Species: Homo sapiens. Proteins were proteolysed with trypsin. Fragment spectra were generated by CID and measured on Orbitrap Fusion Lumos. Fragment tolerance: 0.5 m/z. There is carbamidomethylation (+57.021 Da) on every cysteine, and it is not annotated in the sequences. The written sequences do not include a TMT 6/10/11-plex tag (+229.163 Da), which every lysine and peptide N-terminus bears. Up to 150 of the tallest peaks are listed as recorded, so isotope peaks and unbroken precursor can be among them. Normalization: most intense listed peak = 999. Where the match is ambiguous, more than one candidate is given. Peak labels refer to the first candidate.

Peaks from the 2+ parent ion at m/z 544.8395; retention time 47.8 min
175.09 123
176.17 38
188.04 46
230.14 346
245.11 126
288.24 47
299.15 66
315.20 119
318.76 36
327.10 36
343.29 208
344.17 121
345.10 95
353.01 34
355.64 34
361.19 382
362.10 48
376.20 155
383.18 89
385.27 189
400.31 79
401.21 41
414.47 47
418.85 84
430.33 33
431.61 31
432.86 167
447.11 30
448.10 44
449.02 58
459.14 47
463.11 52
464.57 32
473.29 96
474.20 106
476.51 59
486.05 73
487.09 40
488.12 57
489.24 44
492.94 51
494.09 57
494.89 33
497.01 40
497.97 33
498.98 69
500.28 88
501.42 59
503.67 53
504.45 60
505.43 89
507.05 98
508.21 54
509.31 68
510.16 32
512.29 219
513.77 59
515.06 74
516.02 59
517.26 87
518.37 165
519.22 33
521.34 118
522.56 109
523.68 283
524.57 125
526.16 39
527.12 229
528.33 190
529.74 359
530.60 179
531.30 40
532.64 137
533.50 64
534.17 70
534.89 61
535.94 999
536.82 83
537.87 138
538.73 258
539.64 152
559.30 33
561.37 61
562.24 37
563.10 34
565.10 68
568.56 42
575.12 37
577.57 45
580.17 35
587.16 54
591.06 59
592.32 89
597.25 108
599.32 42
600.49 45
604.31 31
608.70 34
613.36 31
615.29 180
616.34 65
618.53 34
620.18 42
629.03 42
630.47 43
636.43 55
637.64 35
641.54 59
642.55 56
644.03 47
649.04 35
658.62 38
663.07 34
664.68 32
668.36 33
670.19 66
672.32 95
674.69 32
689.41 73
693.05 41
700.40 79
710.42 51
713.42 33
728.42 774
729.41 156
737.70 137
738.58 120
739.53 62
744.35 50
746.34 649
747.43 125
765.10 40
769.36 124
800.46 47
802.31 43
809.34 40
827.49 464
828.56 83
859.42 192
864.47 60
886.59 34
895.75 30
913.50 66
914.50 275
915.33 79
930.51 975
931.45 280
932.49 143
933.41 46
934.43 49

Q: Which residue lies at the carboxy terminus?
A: It is arginine (R).

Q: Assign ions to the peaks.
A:
175.09 y1
361.19 y3
474.20 y4
561.37 y5
689.41 y6
746.34 y7
343.29 b1
400.31 b2
528.33 b3
615.29 b4
728.42 b5
827.49 b6
914.50 b7
245.11 y2-NH3
672.32 y6-NH3
597.25 b4-H2O
710.42 b5-H2O
315.20 a1
500.28 a3
535.94 precursor-H2O++
362.10 y3 isotope
616.34 b4 isotope
747.43 y7 isotope
828.56 b6 isotope
915.33 b7 isotope

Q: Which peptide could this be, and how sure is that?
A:
- LGQSLVSR, 99%

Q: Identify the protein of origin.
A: Aspartate dehydrogenase domain-containing protein (ASPDH, A6ND91), residues 17 to 24.

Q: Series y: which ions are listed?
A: y1, y3, y4, y5, y6 and y7.

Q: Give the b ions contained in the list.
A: b1, b2, b3, b4, b5, b6 and b7.